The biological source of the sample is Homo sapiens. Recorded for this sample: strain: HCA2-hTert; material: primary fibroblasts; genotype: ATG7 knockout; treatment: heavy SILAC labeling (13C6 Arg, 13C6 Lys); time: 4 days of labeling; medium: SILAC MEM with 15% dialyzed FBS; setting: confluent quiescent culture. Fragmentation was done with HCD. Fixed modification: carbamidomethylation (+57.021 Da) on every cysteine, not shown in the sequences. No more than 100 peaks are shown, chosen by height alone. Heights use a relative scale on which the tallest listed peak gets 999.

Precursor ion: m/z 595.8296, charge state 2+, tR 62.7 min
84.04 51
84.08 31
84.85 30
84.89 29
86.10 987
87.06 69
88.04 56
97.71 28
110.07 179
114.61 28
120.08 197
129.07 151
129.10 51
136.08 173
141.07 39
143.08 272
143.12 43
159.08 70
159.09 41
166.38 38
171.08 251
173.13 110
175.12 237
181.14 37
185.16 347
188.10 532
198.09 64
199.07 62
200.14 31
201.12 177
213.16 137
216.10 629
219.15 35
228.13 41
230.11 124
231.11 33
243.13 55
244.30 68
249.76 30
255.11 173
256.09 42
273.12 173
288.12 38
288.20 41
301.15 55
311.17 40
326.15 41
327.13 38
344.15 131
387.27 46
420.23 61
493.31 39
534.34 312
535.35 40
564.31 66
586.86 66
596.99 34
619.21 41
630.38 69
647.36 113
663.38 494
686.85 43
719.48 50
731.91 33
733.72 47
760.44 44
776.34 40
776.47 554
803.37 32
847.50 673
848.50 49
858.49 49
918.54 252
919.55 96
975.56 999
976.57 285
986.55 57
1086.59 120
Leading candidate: NTGAALEFVLR
Reliability: confident
Close rivals: none
Calculated monoisotopic mass: 1189.6455 Da
Precursor mass error: -0.7 ppm
Intensity explained: 76%
Bonds covered: 9 of 10
Protein: Collagen alpha-3(VI) chain (COL6A3, P12111)
Protein positions: 1107-1117
Neutral mass: 1189.645 Da
Ion assignments: 975.56 y9+ | 86.10 Imm-L/I | 847.50 y7+ | 216.10 b2+ | 776.47 y6+ | 188.10 a2+ | 663.38 y5+ | 185.16 internal VL-CO | 534.34 y4+ | 976.57 y9+ 13C | 143.08 internal AA | 918.54 y8+ | 175.12 y1+ | 120.08 Imm-F | 273.12 b3+ | 255.11 b3-H2O+ | 129.07 internal GA | 213.16 internal VL | 344.15 b4+ | 230.11 internal TGA | 919.55 y8+ 13C | 159.08 internal TG | 87.06 a1+ | 198.09 b2-H2O+ | 199.07 b2-NH3+ | 301.15 internal TGAA | 243.13 internal LE | 84.04 Imm-E-H2O | 387.27 y3+ | 256.09 b3-NH3+ | 288.20 y2+ | 326.15 b4-H2O+ | 141.07 internal TG-H2O | 327.13 b4-NH3+